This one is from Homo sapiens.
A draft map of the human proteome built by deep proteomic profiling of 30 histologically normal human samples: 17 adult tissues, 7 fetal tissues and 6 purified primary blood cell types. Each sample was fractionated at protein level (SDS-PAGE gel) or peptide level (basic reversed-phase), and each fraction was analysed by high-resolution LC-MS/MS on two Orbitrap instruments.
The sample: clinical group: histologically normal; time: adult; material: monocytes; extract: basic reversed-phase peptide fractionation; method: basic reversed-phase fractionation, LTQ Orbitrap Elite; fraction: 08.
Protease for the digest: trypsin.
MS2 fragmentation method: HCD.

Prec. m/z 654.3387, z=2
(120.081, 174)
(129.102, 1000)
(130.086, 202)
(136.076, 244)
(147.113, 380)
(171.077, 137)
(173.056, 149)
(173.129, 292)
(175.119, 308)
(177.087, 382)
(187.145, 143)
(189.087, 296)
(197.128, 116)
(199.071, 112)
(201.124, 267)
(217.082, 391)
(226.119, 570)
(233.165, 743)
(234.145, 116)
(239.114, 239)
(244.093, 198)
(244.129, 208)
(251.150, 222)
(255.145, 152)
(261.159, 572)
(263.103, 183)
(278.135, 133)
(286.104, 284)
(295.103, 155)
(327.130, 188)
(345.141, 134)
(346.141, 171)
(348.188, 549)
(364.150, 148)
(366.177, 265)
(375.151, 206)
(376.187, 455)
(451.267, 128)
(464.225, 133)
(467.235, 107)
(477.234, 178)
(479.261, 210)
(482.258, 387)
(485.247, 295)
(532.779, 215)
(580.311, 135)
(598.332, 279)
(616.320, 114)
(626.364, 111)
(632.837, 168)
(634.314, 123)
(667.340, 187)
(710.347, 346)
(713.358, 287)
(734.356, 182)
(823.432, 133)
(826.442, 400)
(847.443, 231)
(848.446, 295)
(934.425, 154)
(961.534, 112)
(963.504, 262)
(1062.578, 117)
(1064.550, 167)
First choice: [+43.0058]-SLTHLDLHSNK (very high)
Modifications: carbamylation on the N-terminus; Elemental formula: C55H90N18O19; Calculated monoisotopic mass: 1306.6630 Da; Precursor mass error: -0.1 ppm; Protein match: Leucine-rich repeat serine/threonine-protein kinase 2 (LRRK2, Q5S007); Measured neutral mass: 1306.663 Da; Stretches of unproven order: S1-L2
What each peak is: 147.113 y1+; 261.159 y2+; 348.188 y3+; 485.247 y4+; 598.332 y5+; 713.358 y6+; 826.442 y7+; 963.504 y8+; 482.258 y8++; 1064.550 y9+; 532.779 y9++; 244.129 b2+; 710.347 b6+; 823.432 b7+; 129.102 y1-H2O+; 130.086 y1-NH3+; 467.235 y4-H2O+; 226.119 b2-H2O+; 464.225 b4-H2O+; 366.177 int HLD; 479.261 int HLDL